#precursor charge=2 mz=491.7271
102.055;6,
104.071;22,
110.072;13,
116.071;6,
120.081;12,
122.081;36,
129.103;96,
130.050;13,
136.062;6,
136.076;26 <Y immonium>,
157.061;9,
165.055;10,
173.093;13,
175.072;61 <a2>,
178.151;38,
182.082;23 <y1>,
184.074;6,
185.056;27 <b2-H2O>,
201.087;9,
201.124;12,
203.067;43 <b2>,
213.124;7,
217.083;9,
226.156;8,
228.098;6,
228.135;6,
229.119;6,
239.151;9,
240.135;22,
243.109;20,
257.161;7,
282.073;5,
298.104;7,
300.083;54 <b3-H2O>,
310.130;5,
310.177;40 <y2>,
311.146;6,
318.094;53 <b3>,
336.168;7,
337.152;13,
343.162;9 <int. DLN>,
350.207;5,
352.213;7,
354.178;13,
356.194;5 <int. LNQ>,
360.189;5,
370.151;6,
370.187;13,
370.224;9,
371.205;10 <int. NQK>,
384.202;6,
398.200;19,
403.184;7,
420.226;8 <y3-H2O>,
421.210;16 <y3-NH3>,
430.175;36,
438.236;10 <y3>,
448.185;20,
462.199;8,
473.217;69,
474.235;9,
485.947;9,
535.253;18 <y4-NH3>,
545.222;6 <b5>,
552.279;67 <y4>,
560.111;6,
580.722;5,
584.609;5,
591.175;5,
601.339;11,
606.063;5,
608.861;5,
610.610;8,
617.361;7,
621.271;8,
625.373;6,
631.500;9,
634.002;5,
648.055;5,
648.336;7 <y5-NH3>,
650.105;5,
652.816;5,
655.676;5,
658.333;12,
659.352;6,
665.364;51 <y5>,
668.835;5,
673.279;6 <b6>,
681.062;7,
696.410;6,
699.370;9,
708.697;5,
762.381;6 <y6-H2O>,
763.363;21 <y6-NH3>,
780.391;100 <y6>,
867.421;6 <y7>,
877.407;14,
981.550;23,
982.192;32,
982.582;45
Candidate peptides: {"DSDLNQKY": "near certain, 99%"}
Mods: none
Monoisotopic mass: 981.4403 Da
Mass error: -0.7 ppm
Share of listed intensity explained: 41%
Organism: Homo sapiens
Stretches of unproven order: none

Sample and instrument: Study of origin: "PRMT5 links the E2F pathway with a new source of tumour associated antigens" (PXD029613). Material from Homo sapiens was analysed. Sample details: strain: HCT116; material: colon cancer cells. Enzyme: none (no digestion step). Measurements were performed with Orbitrap Fusion Lumos as the instrument.